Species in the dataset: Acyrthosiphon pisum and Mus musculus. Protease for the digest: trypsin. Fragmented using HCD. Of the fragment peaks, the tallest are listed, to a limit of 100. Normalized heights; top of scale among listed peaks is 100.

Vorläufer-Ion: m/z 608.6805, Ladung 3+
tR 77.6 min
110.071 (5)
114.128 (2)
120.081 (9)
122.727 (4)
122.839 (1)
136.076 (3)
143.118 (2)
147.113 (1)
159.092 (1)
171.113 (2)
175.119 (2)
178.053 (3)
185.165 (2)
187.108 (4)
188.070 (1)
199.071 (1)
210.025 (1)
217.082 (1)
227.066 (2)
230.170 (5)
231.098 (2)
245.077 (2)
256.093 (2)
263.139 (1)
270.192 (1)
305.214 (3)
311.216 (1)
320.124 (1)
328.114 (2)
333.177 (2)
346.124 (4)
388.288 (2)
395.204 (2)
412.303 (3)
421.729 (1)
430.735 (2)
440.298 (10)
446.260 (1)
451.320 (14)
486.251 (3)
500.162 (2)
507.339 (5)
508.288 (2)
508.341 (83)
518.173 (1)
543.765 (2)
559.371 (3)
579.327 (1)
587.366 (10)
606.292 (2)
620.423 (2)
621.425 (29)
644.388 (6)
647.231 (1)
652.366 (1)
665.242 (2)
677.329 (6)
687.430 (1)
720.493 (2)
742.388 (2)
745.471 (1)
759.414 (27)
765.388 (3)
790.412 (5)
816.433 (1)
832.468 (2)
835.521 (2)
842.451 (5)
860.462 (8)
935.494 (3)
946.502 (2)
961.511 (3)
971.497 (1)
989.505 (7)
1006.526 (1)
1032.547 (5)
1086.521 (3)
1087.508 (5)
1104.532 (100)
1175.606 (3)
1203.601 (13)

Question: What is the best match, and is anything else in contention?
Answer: RLGIFGDTEDVLGK[+304.2071]
Confidence: 99%

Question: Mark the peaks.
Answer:
1104.532,b10+
508.341,y2+
621.425,y3+
759.414,b7+
451.320,y1+
1203.601,b11+
587.366,b5+
440.298,b4+
120.081,immonium F
860.462,b8+
989.505,b9+
644.388,b6+
1087.508,b10-NH3+
842.451,b8-H2O+
346.124,internal DTE
412.303,a4+
305.214,tag ion
1175.606,a11+
961.511,a9+
559.371,a5+
486.251,b9-H2O++
1086.521,b10-H2O+
227.066,internal ED-H2O
231.098,internal TE
543.765,b10-H2O++
171.113,internal LG
742.388,b7-NH3+
245.077,internal ED
720.493,y4+
430.735,b8++
832.468,a8+
328.114,internal DTE-H2O
835.521,y5+
143.118,internal LG-CO
421.729,b8-H2O++
311.216,y3++
320.124,internal FGD
199.071,internal DT-H2O
217.082,internal DT
270.192,b2+
971.497,b9-H2O+